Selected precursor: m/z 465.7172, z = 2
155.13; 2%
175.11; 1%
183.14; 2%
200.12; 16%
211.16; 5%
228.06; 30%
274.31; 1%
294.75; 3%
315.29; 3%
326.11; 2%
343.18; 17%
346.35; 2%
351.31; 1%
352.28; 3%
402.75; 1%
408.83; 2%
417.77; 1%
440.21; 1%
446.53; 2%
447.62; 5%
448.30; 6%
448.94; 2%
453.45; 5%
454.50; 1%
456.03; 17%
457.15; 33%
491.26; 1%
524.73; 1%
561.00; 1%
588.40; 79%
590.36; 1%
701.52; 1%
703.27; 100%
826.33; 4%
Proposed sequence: NLDPNSDR
Assignment confidence: near certain
Modified residues: none | Elemental formula: C36H59N13O16 | Calculated mass: 929.4203 Da | Intensity explained: 82% | Backbone bonds with an ion: 4 of 7 | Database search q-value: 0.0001
Annotation:
175.11	y1+
200.12	a2+
211.16	b2-NH3+
228.06	b2+
294.75	y5++
315.29	a3+
343.18	b3+
352.28	y6++
440.21	b4+
457.15	precursor-H2O++
588.40	y5+
703.27	y6+

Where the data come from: Organism: Verticillium longisporum. Sample conditions: strain: Vl43; material: culture supernatant (exoproteome); medium: simulated xylem medium; time: 4 days in test medium after 4 days pre-culture. Digest: trypsin. Mass spectrometer LTQ Orbitrap Velos, fragmentation CID. Fragments were measured at unit resolution, so match them within 0.5 m/z.